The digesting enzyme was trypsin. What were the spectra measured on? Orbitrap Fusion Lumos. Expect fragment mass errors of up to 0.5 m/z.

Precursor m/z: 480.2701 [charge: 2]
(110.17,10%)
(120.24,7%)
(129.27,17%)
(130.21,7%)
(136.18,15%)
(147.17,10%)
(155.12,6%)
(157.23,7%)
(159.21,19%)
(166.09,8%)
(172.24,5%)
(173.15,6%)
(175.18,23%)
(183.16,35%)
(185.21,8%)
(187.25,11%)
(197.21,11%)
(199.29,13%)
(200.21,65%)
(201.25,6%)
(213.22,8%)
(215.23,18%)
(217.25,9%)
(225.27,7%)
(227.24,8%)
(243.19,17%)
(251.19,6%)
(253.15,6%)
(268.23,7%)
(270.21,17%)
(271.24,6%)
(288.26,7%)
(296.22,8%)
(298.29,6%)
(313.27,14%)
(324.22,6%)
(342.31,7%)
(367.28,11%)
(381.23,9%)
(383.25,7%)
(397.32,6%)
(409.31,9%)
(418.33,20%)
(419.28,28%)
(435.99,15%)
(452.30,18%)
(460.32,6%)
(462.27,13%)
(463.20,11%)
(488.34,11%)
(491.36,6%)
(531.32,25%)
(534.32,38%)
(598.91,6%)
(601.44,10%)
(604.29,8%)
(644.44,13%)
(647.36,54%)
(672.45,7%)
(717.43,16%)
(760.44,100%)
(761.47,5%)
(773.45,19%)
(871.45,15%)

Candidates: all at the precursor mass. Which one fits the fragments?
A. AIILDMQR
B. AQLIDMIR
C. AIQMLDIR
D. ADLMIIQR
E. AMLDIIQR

B fits best. Per candidate, the matched b and y ions number 3 for A, 10 for B, 7 for C, 3 for D and 2 for E.

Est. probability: 99%
Peak labels: 760.44: y6 | 200.21: b2 | 647.36: y5 | 534.32: y4 | 183.16: b2-NH3 | 419.28: y3 | 175.18: y1 | 270.21: y2-H2O | 313.27: b3 | 409.31: b4-NH3 | 296.22: b3-NH3 | 672.45: b6 | 288.26: y2 | 157.23: y1-H2O | 324.22: y5²⁺ | 172.24: a2 | 761.47: y6 isotope